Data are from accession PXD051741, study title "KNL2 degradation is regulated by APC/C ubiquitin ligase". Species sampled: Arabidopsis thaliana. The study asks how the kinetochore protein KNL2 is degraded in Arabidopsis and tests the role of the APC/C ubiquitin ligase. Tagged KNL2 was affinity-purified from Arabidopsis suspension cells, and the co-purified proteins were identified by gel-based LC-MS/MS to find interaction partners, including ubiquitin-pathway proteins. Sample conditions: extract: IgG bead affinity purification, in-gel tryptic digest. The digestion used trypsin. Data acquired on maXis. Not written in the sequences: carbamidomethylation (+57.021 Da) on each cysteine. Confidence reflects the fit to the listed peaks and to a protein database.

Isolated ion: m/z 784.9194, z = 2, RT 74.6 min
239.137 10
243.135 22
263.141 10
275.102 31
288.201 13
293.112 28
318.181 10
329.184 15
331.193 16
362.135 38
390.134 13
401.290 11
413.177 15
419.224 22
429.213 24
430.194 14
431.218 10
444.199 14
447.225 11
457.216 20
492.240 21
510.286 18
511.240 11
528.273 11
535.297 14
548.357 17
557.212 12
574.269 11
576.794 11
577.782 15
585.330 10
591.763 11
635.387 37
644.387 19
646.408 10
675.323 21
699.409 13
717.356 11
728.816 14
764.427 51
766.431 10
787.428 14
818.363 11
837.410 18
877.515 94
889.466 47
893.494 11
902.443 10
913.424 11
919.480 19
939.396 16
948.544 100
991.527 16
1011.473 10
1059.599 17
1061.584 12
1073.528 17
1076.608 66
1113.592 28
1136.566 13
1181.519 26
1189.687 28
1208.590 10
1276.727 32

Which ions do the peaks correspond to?
288.201 -> y2 +LR; 401.290 -> y3 +L; 548.357 -> y4 +F; 635.387 -> y5 +S; 764.427 -> y6 +E; 877.515 -> y7 +L; 948.544 -> y8 +A; 1076.608 -> y9 +Q; 1189.687 -> y10 +L; 1276.727 -> y11 +S; 293.112 -> b2 +EY; 1059.599 -> y9-NH3; 275.102 -> b2-H2O; 362.135 -> b3-H2O; 243.135 -> internal LE; 329.184 -> internal SLQ

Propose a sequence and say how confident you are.
#1 EYSLQALESFLLR (confidence 0.99)

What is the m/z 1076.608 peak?
Assignment for m/z 1076.608: y9, i.e. the last 9 residues (QALESFLLR), charge 1+.

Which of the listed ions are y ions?
y2, y3, y4, y5, y6, y7, y8, y9, y10 and y11.